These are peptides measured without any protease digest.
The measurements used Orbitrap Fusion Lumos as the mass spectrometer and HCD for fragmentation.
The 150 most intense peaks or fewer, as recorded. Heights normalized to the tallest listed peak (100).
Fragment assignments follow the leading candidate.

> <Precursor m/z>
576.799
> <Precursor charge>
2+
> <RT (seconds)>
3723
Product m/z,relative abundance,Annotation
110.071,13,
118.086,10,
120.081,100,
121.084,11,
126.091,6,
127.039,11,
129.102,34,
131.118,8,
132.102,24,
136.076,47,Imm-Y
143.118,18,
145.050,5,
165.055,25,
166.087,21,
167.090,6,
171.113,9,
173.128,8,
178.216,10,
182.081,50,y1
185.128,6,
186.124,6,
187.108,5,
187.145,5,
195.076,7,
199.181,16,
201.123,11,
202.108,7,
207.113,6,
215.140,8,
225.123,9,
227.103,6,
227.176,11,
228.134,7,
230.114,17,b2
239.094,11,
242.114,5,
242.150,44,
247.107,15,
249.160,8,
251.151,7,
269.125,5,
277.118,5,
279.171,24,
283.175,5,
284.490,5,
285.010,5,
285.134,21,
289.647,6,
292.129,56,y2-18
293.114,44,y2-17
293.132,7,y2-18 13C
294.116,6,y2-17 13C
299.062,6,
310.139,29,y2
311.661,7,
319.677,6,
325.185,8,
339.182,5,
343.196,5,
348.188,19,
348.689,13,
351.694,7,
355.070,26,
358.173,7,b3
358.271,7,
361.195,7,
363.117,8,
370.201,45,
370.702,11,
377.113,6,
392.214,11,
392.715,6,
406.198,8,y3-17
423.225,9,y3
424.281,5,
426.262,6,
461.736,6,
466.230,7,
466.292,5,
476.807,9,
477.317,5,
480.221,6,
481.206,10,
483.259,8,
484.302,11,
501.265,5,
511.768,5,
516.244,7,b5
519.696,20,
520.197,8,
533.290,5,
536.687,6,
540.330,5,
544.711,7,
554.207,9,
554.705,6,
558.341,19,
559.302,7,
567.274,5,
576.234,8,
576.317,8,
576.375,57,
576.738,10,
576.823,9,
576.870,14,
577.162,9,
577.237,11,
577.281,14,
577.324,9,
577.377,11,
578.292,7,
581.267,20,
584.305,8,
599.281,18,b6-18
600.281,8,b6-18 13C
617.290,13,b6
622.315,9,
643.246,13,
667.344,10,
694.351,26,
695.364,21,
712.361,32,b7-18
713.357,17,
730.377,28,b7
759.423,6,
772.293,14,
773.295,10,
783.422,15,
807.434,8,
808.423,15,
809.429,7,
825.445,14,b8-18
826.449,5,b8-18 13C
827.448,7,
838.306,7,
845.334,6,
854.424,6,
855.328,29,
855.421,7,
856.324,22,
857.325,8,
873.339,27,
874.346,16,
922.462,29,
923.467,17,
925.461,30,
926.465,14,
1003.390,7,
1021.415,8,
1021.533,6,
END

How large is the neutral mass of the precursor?
By the relation M = (m/z − 1.00728) × 2, M is 1151.583 Da.

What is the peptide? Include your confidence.
TQQGTTILQY, probability 0.99

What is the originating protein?
Cyclic AMP-dependent transcription factor ATF-1 (ATF1, P18846), residues 142 to 151.

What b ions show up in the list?
b2, b3, b5, b6 and b7.

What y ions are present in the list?
y1, y2 and y3.

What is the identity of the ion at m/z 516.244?
m/z 516.244 is b5: the first 5 residues (TQQGT), charge 1+.